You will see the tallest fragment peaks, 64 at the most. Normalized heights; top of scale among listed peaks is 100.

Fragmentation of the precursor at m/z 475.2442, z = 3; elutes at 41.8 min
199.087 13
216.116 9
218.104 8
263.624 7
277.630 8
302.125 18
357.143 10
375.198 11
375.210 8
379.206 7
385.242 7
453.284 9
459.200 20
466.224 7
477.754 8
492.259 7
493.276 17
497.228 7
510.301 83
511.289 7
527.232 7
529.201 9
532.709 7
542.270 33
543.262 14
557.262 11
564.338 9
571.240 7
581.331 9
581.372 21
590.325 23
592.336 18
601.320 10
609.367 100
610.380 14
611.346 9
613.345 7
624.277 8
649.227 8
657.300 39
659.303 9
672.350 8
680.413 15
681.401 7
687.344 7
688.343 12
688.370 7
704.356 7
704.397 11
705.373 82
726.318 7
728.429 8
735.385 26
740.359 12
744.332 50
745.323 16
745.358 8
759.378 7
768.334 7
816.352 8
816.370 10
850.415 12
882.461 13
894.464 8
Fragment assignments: y4 (542.270) | y5 (657.300) | y6 (744.332) | b5 (510.301) | b6 (609.367) | b7 (680.413) | b9 (882.461) | y6-H2O (726.318) | b5-NH3 (493.276) | b6-NH3 (592.336) | a6 (581.372)
Plausible peptides:
1) KPGINVASDWSIH [probable, 90%]
Chemical formula: C64H98N18O19
Calculated mass: 1422.7256 Da
Mass error: -10.4 ppm
Bonds covered: 5 of 12
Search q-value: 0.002
Protein: Neutral alpha-glucosidase AB (GANAB, Q14697)
Location: 930-942
Taxon: Homo sapiens
Peptide ends: one end was not made by the enzyme
Stretches of unproven order: K1-N5, W10-H13

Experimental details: Taxon: Homo sapiens. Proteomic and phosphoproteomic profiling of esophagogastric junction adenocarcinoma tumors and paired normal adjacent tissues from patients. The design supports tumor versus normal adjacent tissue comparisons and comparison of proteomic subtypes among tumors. Sample conditions: material: esophagogastric junction tissue. The proteins were cleaved with trypsin. MS used: autoflex.